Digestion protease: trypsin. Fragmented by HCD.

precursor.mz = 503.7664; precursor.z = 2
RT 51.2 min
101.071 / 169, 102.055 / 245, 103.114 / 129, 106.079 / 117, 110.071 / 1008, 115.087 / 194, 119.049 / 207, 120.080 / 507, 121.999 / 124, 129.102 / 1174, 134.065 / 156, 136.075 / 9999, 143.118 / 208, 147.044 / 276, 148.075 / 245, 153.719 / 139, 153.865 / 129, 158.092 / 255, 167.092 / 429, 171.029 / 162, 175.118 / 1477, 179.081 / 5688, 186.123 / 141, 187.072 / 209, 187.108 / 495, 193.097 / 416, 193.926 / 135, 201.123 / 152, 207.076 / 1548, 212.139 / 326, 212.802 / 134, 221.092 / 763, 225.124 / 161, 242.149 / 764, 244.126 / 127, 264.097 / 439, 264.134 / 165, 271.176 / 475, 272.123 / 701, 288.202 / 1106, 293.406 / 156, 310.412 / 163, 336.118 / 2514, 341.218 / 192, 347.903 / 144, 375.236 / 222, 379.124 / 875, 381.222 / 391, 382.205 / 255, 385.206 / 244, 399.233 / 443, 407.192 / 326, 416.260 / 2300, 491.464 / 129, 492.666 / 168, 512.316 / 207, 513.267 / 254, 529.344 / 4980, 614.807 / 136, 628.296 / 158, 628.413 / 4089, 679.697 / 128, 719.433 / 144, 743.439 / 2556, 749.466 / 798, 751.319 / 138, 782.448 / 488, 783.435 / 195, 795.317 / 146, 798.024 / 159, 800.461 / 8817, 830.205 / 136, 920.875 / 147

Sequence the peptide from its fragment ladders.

The precursor sits at m/z 503.7664 with charge 2+, so the neutral mass is 1005.518 Da.

y ions: C-terminus first, starting mass water plus a proton (19.018):
y1 175.118: +156.100 = R
y2 288.202: +113.084 = L/I
y3 416.260: +128.058 = Q
y4 529.344: +113.084 = L/I
y5 628.413: +99.069 = V
y6 743.439: +115.026 = D
y7 800.461: +57.022 = G
From the last y ion to the intact peptide (MH+): 206.06 = Y with the terminal +43.01

b series, N-terminal end first, starting from the mass of a proton (1.007):
b1 207.076: +206.069 = Y with the terminal +43.01
b2 264.097: +57.021 = G
b3 379.124: +115.027 = D

[Carbamyl]-YGDVLQIR is the matched peptide, and its calculated mass is 1005.524 Da. Caveat: nothing in these steps tells L from I.

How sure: secure
Ions assigned: 175.118 is y1 | 288.202 is y2 | 416.260 is y3 | 529.344 is y4 | 628.413 is y5 | 743.439 is y6 | 800.461 is y7 | 207.076 is b1 | 264.097 is b2 | 379.124 is b3 | 158.092 is y1-NH3 | 271.176 is y2-NH3 | 399.233 is y3-NH3 | 512.316 is y4-NH3 | 782.448 is y7-H2O | 783.435 is y7-NH3 | 179.081 is a1 | 242.149 is int(LQ) | 272.123 is int(GDV) | 341.218 is int(VLQ) | 385.206 is int(GDVL) | 101.071 is immonium Q | 136.075 is immonium Y